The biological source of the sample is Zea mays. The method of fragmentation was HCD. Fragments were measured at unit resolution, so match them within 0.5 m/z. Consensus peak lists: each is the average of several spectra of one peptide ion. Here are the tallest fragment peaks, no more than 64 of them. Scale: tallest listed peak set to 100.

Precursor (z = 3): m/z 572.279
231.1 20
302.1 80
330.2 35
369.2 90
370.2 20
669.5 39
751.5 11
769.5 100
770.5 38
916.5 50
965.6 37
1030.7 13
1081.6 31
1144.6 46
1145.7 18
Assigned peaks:
- 369.2: y3
- 769.5: y6
- 916.5: y7
- 1144.6: y9
- 751.5: y6-H2O
- 370.2: y3 13C
- 770.5: y6 13C
- 1145.7: y9 13C
Putative peptide: GIADDVDLM[Oxidation]TWLHGR
P(correct): 90%
PTMs: oxidation on M9 | Molecular formula: C74H115N21O24S | Share of listed intensity explained: 59%